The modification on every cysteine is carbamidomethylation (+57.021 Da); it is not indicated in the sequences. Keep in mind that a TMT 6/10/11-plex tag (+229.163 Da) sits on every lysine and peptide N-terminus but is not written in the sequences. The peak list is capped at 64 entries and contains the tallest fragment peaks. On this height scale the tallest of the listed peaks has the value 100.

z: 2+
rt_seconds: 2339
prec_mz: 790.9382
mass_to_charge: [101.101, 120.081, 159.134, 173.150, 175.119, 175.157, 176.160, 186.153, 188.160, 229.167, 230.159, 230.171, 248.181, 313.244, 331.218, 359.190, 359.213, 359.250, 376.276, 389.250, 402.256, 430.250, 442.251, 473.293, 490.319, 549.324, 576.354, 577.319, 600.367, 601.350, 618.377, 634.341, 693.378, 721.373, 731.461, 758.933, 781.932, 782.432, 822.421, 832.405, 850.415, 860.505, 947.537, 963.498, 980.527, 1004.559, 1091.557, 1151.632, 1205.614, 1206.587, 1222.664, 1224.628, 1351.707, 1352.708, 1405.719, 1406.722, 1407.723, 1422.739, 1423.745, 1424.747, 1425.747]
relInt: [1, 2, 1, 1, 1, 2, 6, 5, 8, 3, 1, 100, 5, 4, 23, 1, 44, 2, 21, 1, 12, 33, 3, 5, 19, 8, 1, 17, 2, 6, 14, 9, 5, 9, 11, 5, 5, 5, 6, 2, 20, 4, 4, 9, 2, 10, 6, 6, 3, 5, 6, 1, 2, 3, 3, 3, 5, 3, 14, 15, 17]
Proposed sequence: EAFGSELQNK [0.99]
Modified residues: only the fixed ones
Formula: C64[13C]8H115N15[15N]2O22
Theoretical neutral mass: 1579.8612 Da
Mass error: +0.4 ppm
Taxon: Mus musculus
Peak assignments: 376.276 = y1 +K | 490.319 = y2 +N | 618.377 = y3 +Q | 731.461 = y4 +L | 860.505 = y5 +E | 947.537 = y6 +S | 1004.559 = y7 +G | 1151.632 = y8 +F | 1222.664 = y9 +A | 359.213 = b1 +E | 430.250 = b2 +A | 577.319 = b3 +F | 634.341 = b4 +G | 721.373 = b5 +S | 850.415 = b6 +E | 963.498 = b7 +L | 1091.557 = b8 +Q | 359.250 = y1-NH3 | 473.293 = y2-NH3 | 600.367 = y3-H2O | 601.350 = y3-NH3 | 832.405 = b6-H2O | 331.218 = a1 | 402.256 = a2 | 549.324 = a3 | 693.378 = a5 | 822.421 = a6 | 781.932 = precursor-H2O++ | 782.432 = precursor-NH3++ | 120.081 = Imm-F | 230.171 = whole tag

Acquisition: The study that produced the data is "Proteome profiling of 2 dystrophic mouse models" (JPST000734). Organism: Mus musculus. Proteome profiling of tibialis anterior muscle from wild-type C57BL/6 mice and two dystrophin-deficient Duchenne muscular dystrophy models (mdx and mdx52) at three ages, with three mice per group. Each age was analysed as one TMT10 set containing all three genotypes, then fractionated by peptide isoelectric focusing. Sample conditions: strain: C57BL/6 background; material: tibialis anterior muscle; health: mixed: healthy and Duchenne muscular dystrophy models; time: 16 weeks of age; multiplexed genotypes: wild type, mdx, mdx52 (3 mice each); fraction: IEF fraction 46. Protease used: trypsin. MS/MS on Q Exactive, fragmentation by HCD.